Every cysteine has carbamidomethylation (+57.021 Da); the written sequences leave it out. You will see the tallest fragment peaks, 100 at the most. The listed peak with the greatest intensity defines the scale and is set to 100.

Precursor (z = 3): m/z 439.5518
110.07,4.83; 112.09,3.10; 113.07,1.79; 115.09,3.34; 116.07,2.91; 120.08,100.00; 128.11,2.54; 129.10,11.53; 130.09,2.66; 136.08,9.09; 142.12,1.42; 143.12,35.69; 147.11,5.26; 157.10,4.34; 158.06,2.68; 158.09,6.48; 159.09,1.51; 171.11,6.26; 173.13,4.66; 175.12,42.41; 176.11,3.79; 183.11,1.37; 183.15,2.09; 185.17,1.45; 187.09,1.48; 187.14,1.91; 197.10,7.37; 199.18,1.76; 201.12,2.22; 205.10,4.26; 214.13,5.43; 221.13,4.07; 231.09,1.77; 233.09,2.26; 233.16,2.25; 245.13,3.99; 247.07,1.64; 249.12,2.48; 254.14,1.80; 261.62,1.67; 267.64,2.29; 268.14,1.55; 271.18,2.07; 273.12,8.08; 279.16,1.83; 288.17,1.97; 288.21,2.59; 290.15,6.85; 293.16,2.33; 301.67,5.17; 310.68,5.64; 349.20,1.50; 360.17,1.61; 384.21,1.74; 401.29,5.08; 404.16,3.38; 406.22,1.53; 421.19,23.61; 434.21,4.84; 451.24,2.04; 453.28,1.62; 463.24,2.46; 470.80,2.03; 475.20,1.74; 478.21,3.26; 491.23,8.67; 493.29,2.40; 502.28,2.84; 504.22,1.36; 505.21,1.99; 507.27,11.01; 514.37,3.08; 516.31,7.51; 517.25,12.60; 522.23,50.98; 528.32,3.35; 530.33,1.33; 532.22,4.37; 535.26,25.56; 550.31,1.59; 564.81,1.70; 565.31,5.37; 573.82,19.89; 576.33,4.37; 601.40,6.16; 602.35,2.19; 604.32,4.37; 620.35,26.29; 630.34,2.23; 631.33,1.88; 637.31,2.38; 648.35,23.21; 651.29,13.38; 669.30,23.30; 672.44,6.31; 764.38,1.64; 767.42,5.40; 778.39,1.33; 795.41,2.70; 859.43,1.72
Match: GRYGTLFTMDR (secure, 99%)
Formula: C57H89N17O17S
Monoisotopic mass: 1315.6343 Da
Share of listed intensity explained: 64%
Observed mass: 1315.634 Da
Residues whose order the peaks leave open: G1-R2, Y3-G4
Explained peaks: Imm-F = 120.08 | y4 = 522.23 | y1 = 175.12 | a6 = 620.35 | b5 = 535.26 | y3 = 421.19 | y5 = 669.30 | b6 = 648.35 | y5-H2O = 651.29 | b5-H2O = 517.25 | a5 = 507.27 | Imm-Y = 136.08 | y2-NH3 = 273.12 | b2-NH3 = 197.10 | y2 = 290.15 | y1-NH3 = 158.09 | b2 = 214.13 | a7 = 767.42 | b4 = 434.21 | TM-CO internal = 205.10 | FT-CO internal = 221.13 | y3-NH3 = 404.16 | Imm-R-NH3 = 112.09 | b7 = 795.41 | FT internal = 249.12 | TM internal = 233.09 | b6-H2O = 630.34 | y4-NH3 = 505.21 | y4^2+ = 261.62 | MD internal = 247.07 | y6-H2O = 764.38 | b3-NH3 = 360.17 | b5^2+ = 268.14 | a4 = 406.22 | y1-NH3 13C = 159.09 | a3 = 349.20 | b7-NH3 = 778.39

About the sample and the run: This one is from Homo sapiens. Conditions of this sample: material: integrin adhesion complexes from keratinocytes; time: 72 h culture; extract: DTBP-crosslinked integrin adhesion complex isolation, in-gel trypsin digestion. Protease: trypsin. MS/MS acquired on Q Exactive HF.